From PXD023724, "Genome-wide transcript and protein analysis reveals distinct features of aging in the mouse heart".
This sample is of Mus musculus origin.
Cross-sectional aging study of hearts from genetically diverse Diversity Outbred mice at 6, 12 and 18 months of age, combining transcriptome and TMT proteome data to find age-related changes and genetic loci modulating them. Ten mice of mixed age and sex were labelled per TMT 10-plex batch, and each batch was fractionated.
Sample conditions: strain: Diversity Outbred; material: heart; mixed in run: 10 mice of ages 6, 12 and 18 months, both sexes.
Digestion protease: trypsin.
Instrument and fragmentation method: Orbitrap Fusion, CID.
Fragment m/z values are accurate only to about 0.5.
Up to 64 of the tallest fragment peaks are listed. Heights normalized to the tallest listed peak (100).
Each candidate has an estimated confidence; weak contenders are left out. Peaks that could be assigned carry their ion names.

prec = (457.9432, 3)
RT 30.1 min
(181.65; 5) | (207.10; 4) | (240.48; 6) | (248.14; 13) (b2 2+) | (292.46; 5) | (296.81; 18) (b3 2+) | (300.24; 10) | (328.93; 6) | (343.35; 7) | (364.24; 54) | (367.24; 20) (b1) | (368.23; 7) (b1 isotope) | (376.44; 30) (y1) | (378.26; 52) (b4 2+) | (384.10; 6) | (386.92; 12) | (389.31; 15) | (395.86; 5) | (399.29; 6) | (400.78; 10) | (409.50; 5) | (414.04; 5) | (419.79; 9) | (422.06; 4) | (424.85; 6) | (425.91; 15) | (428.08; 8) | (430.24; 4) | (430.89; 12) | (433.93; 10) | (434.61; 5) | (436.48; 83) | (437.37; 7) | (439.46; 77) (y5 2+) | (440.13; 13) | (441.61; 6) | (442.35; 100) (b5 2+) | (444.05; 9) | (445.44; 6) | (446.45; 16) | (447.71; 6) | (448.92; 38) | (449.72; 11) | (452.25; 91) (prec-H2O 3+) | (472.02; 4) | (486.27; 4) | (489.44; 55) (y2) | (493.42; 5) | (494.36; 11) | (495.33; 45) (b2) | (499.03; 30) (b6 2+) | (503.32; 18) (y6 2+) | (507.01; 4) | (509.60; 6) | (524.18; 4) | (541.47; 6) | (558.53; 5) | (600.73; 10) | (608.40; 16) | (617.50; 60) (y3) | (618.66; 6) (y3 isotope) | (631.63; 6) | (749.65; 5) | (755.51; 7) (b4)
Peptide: (tmt)-HQPYQLK(tmt) 99%
Mods: a TMT 6/10/11-plex tag on the N-terminus and a TMT 6/10/11-plex tag on K7
Molecular formula: C58[13C]8H104N14[15N]2O15
Calculated monoisotopic mass: 1370.8076 Da
Precursor error: +0.1 ppm
Matched intensity: 55%
Protein match: Synaptopodin 2-like protein (Synpo2l, Q8BWB1)
Taxon: Mus musculus